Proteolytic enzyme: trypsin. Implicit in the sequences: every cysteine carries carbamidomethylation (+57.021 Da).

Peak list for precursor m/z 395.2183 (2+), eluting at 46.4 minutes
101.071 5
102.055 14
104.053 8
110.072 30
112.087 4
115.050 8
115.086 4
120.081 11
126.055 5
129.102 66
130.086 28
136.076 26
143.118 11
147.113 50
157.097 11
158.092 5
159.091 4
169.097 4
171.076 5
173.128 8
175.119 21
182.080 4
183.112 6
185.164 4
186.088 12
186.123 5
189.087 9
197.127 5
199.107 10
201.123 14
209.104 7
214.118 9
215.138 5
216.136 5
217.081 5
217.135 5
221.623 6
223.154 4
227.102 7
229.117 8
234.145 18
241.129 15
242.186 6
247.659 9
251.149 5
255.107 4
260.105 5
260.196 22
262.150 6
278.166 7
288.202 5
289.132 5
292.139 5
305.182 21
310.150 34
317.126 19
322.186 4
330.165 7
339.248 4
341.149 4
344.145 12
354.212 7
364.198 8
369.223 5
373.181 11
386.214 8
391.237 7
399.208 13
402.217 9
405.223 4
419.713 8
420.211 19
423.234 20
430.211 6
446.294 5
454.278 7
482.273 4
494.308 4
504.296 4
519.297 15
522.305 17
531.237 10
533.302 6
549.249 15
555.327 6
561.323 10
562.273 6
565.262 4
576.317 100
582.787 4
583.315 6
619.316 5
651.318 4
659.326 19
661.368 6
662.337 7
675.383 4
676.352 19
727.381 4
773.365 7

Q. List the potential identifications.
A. GGVGGAMLK (confident, 98%)

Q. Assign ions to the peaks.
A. 104.053: imm. M | 115.050: b(2)+ | 129.102: y(1)-H2O+ | 130.086: y(1)-NH3+ | 147.113: y(1)+ | 186.088: int. GGA | 186.123: a(3)+ | 214.118: b(3)+ | 242.186: y(2)-H2O+ | 260.105: int. GAM | 260.196: y(2)+ | 310.150: b(5)-H2O+ | 317.126: int. GGAM | 386.214: precursor-H2O++ | 391.237: y(3)+ | 519.297: y(5)+ | 576.317: y(6)+ | 675.383: y(7)+
Likely co-fragmented peptide: TDRPLPENPYHSR, 4+, precursor 396.20. Ions: 175.119: y(1)+ | 217.081: b(2)+ | 262.150: y(2)+ | 373.181: b(3)+ | 399.208: y(3)+ | 562.273: y(4)+ | 583.315: b(5)+ | 659.326: y(5)+ | 773.365: y(6)+